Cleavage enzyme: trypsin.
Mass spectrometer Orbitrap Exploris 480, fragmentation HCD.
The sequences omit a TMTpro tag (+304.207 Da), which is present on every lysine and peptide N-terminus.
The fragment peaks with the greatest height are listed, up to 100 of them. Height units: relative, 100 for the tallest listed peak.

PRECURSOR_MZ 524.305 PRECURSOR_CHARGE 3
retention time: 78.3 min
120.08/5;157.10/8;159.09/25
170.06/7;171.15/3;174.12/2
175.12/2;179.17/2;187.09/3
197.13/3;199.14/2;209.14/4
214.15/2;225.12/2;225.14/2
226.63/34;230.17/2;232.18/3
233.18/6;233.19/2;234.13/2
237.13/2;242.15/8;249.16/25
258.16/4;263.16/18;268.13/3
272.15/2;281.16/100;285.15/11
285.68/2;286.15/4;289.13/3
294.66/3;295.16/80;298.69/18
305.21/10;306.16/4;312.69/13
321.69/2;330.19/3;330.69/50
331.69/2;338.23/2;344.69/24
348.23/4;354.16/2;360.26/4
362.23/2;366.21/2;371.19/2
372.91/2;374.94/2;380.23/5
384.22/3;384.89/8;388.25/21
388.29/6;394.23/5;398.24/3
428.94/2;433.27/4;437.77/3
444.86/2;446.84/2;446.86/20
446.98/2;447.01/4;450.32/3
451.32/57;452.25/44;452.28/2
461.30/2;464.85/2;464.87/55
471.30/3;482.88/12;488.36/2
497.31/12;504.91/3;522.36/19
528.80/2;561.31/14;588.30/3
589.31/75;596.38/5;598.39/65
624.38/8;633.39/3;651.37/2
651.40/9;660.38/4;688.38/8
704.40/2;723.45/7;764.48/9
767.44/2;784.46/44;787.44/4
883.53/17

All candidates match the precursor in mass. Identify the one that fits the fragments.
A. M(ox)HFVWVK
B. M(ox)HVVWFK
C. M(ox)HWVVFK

The answer is B, M(ox)HVVWFK.

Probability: 99%
What each peak is:
  451.32 y1
  598.39 y2
  784.46 y3
  883.53 y4
  452.25 b1
  589.31 b2
  295.16 b2(2+)
  688.38 b3
  344.69 b3(2+)
  787.44 b4
  394.23 b4(2+)
  767.44 y3-17
  384.22 y3-17(2+)
  286.15 b2-18(2+)
  624.38 b3-64
  723.45 b4-64
  561.31 a2
  660.38 a3
  171.15 int. VV-28
  199.14 int. VV
  209.14 int. HV-28
  237.13 int. HV
  120.08 imm. F
  159.09 imm. W
  305.21 whole tag